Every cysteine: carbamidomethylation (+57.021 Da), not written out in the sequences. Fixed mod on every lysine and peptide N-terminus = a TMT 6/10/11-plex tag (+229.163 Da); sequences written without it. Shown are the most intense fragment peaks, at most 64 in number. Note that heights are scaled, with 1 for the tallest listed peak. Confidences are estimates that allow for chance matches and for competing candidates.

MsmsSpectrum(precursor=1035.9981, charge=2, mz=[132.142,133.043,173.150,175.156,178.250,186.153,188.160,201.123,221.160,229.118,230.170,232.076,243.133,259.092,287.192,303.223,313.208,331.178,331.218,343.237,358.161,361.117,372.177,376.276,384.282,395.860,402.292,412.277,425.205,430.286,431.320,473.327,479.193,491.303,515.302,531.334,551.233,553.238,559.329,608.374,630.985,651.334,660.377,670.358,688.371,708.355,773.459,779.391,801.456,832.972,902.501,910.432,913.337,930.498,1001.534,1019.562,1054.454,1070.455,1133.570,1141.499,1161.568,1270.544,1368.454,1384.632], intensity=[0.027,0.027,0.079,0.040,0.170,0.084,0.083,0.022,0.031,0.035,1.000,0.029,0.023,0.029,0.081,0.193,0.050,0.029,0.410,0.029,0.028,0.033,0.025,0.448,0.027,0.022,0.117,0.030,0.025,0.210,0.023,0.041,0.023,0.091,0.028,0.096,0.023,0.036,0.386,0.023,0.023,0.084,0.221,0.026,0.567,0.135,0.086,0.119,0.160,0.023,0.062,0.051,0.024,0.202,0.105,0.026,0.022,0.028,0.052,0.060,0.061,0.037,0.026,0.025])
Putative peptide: TVEEIEACMAGCDK (99%)
Modifications: only the fixed ones; Monoisotopic mass: 2069.9837 Da; Precursor mass error: -1.0 ppm; Matched intensity: 82%; Cleavages seen: 13 of 13; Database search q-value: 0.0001; Taxon: Homo sapiens; Neutral mass: 2069.982 Da
Annotated peaks:
- imm C(cam), 133.043
- int(VE-CO), 201.123
- int(VE), 229.118
- tag ion, 230.170
- int(AC), 232.076
- int(EI), 243.133
- int(EE), 259.092
- a1, 303.223
- b1, 331.218
- int(VEE), 358.161
- int(EAC), 361.117
- int(EEI), 372.177
- y1, 376.276
- a2, 402.292
- b2-H2O, 412.277
- b2, 430.286
- y2, 491.303
- a3, 531.334
- b3, 559.329
- y3, 651.334
- a4, 660.377
- b4-H2O, 670.358
- b4, 688.371
- y4, 708.355
- a5, 773.459
- y5, 779.391
- b5, 801.456
- a6, 902.501
- y6, 910.432
- b6, 930.498
- b7, 1001.534
- y7, 1070.455
- a8, 1133.570
- y8, 1141.499
- b8, 1161.568
- y9, 1270.544

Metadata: The specimen is from Homo sapiens. The sample was digested using trypsin. Acquisition instrument: Q Exactive.